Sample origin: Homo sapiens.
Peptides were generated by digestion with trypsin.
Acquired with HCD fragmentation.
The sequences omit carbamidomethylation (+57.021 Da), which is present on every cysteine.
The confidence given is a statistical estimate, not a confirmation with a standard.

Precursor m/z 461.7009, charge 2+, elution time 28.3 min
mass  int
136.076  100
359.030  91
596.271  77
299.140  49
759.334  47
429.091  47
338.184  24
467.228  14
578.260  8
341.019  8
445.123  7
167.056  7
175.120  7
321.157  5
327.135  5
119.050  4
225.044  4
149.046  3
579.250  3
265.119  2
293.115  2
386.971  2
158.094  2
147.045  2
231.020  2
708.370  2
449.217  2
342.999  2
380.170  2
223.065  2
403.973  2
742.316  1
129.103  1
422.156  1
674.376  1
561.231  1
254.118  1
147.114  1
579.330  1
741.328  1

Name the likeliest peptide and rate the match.
YYEEYR
Est. probability: 99%

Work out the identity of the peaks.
{"immonium Y": 136.076, "y4": 596.271, "a2": 299.140, "y5": 759.334, "y2": 338.184, "y3": 467.228, "y4-H2O": 578.260, "y1": 175.120, "y2-NH3": 321.157, "b2": 327.135, "y4-NH3": 579.250, "internal YE-CO": 265.119, "internal YE": 293.115, "y1-NH3": 158.094, "y3-H2O": 449.217, "y5++": 380.170, "internal YEE": 422.156, "y5-H2O": 741.328}

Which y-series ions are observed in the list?
y1, y2, y3, y4 and y5.

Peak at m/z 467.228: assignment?
The signal at m/z 467.228 is annotated y3: the last 3 residues (EYR), charge 1+.

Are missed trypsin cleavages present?
No, none.